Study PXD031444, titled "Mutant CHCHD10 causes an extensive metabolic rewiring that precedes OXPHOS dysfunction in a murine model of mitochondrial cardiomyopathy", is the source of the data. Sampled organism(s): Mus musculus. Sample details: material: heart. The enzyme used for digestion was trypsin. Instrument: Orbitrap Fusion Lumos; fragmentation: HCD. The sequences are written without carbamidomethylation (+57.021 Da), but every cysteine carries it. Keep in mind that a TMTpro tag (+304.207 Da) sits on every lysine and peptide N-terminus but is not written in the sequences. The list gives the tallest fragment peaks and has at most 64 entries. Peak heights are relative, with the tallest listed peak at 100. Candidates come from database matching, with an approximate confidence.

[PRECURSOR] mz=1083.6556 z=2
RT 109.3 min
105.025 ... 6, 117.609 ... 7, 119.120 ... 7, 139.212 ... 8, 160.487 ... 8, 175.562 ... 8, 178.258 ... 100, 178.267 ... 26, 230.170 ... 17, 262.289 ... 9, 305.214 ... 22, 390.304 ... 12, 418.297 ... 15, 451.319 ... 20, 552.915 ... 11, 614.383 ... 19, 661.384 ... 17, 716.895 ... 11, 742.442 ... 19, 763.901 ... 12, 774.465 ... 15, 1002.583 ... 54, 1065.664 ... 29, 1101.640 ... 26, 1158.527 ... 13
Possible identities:
#1 LENLIDVPLIQYK, probability 99%
Elemental formula: C89[13C]14H170N18[15N]4O27; Bonds covered: 8 of 12; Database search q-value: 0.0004; Protein match: Transcription elongation factor, mitochondrial (Tefm, Q5SSK3); Measured neutral mass: 2165.297 Da
Assignments: 305.214: whole tag, 390.304: a1, 418.297: b1, 451.319: y1, 614.383: y2, 661.384: b3, 742.442: y3, 774.465: b4, 1002.583: b6, 1065.664: y6, 1101.640: b7